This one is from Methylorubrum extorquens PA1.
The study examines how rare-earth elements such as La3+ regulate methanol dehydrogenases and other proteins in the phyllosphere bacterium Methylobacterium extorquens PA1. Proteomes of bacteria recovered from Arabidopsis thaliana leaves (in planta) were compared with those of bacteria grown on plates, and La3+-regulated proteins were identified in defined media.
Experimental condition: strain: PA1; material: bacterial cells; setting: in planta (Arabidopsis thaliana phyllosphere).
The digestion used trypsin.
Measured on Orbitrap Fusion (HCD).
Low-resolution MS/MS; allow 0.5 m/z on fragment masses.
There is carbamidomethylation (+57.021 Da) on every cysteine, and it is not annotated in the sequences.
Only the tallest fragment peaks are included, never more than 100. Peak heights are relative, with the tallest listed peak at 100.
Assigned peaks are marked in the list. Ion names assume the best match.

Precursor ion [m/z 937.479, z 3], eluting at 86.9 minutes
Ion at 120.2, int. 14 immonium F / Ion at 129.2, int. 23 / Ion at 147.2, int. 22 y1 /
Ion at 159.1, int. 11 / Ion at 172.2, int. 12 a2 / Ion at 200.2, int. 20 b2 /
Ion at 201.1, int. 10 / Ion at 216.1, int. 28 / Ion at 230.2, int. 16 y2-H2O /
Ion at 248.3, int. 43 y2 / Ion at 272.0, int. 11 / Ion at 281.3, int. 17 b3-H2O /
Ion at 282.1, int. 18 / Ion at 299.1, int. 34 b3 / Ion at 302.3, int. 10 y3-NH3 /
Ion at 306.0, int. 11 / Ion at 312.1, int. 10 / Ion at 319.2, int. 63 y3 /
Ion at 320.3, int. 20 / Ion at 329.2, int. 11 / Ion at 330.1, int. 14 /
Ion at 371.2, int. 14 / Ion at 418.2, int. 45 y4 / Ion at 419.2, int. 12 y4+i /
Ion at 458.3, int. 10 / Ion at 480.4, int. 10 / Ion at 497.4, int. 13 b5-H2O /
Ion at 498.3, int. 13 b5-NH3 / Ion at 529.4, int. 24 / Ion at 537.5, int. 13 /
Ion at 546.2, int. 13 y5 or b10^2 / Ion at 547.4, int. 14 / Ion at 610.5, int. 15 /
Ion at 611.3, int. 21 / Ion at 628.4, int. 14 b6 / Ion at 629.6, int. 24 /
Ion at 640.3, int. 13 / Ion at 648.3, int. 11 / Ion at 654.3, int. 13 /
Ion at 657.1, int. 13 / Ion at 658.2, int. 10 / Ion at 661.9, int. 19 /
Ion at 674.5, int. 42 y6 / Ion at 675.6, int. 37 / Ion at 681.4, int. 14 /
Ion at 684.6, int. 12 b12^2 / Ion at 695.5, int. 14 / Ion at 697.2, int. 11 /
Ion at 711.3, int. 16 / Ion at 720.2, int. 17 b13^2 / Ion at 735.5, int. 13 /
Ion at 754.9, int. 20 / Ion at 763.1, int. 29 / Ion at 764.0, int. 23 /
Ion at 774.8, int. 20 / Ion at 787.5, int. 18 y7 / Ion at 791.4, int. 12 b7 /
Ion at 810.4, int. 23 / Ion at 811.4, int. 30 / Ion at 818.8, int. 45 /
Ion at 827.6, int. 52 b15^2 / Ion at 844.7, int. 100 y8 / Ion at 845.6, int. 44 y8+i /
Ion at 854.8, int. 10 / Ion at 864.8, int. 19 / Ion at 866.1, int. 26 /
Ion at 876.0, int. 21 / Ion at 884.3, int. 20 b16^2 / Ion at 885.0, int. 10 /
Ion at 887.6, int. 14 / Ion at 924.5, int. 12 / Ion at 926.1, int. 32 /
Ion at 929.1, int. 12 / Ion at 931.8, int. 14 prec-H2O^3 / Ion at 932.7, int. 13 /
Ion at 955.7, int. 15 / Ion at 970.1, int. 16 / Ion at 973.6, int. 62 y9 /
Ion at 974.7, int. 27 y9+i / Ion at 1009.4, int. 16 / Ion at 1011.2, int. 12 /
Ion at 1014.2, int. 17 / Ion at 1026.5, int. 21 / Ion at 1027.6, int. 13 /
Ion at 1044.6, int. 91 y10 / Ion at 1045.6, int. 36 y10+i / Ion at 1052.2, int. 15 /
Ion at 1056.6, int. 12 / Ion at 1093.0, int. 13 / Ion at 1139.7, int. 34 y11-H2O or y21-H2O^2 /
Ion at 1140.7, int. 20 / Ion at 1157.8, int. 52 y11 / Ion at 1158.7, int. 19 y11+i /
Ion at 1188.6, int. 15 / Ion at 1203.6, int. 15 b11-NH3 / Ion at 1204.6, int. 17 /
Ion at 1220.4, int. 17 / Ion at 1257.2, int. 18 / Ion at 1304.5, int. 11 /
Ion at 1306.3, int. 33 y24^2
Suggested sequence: QAVSEIYKGDEFASQLAEGLQQVATK [99%]
Modified residues: none
Theoretical neutral mass: 2809.4134 Da
Matched intensity: 49%
Taxon: Methylorubrum extorquens